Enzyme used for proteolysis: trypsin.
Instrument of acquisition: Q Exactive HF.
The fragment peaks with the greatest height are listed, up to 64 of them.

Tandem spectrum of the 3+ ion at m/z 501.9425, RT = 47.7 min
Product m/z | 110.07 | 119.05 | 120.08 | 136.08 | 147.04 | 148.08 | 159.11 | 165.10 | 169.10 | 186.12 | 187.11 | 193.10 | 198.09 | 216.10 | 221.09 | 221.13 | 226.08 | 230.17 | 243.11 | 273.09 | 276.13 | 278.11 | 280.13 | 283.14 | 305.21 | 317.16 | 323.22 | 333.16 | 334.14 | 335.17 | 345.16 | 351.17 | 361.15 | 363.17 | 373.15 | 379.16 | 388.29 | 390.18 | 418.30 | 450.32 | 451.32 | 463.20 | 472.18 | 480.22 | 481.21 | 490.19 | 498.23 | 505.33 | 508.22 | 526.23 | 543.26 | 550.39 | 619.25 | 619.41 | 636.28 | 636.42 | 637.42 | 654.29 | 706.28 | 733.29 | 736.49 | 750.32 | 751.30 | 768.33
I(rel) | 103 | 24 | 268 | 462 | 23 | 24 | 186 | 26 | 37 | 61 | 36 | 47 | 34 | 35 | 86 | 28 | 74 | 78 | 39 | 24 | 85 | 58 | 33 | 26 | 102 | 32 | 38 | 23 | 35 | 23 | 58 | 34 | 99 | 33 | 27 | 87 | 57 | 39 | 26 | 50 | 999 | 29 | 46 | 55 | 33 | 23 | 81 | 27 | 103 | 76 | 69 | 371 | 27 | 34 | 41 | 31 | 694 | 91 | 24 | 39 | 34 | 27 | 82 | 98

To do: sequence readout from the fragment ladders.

The precursor at m/z 501.9425 with charge 3+ has a neutral mass of 1502.806 Da.

Reading the y ions from the C-terminus, with water plus a proton (19.018) as the start:
y1 451.32: +432.30 = K(+304.21)
y2 550.39: +99.07 = V
y3 637.42: +87.03 = S
y4 736.49: +99.07 = V
Delta (MH+ - last y): 767.32 = an unassigned stretch

b series | from N-terminus | start H+ (1.007):
b2 221.09: +220.08 = a gap (could be G + Y, in either order)
b3 278.11: +57.02 = G
b4 379.16: +101.05 = T
b5 526.23: +147.07 = F
b6 654.29: +128.06 = Q
b7 768.33: +114.04 = N

Putting the steps together: <gap 220.08>GTFQNVSVK(+304.21). This is not a full sequence.

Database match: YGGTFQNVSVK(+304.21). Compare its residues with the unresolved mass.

220.08 = YG (calculated 220.085)
Whole peptide: calculated 1502.805 Da, measured 1502.806.

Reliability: almost certain, 99%
Fragment ions: 120.08 = imm. F; 136.08 = imm. Y; 159.11 = int VS-CO; 169.10 = int VS-H2O; 187.11 = int VS; 193.10 = a2; 198.09 = int GGT-H2O; 216.10 = int GGT; 221.09 = b2; 243.11 = int QN; 276.13 = int FQ; 278.11 = b3; 305.21 = tag ion; 351.17 = a4; 361.15 = b4-H2O; 363.17 = int GGTF; 379.16 = b4; 390.18 = int FQN; 451.32 = y1; 498.23 = a5; 508.22 = b5-H2O; 526.23 = b5; 550.39 = y2; 619.41 = y3-H2O; 636.28 = b6-H2O; 637.42 = y3; 654.29 = b6; 736.49 = y4; 750.32 = b7-H2O; 751.30 = b7-NH3; 768.33 = b7